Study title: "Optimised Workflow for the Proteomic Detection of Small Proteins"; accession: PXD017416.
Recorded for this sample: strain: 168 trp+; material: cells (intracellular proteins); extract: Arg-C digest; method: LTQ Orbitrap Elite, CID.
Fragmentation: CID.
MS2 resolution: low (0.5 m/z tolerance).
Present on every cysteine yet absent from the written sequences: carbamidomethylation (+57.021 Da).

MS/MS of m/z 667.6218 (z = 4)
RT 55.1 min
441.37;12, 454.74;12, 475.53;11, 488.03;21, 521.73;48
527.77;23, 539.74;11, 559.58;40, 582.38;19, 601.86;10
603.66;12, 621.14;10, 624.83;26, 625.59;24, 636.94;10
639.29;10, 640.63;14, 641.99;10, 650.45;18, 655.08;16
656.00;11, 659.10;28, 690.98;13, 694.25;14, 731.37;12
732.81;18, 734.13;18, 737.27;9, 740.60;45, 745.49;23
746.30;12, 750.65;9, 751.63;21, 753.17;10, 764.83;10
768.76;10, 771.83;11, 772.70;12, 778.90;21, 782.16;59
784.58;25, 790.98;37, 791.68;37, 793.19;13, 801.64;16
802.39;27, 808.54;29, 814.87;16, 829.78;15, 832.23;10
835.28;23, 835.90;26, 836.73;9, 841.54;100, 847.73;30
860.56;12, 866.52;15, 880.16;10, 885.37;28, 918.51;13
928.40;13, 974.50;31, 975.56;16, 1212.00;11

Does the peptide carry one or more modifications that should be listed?
Negative.

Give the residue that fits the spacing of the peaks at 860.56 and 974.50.
They sit 113.94 apart, and that matches asparagine (N) (residue mass 114.04).

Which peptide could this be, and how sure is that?
VGKKLLEIPSDVTVTLNDNNTVAVK
Conf.: 99%

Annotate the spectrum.
745.49 is y7, 860.56 is y8 +D, 974.50 is y9 +N, 441.37 is b8²⁺, 640.63 is b12²⁺, 690.98 is b13²⁺ +T, 740.60 is b14²⁺ +V, 790.98 is b15²⁺ +T, 847.73 is b16²⁺ +L, 1212.00 is b23²⁺, 841.54 is b24³⁺ +V, 782.16 is b15-H2O²⁺, 746.30 is y7 isotope, 975.56 is y9 isotope

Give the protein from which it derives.
Large ribosomal subunit protein uL6 (rplF, P46898), residues 4 to 28.

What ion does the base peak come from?
The m/z 841.54 peak is b24³⁺, meaning the first 24 residues (VGKKLLEIPSDVTVTLNDNNTVAV), charge 3+.

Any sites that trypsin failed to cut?
Cleavage was missed after K3 and K4, for a total of 2.

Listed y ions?
y7, y8 and y9.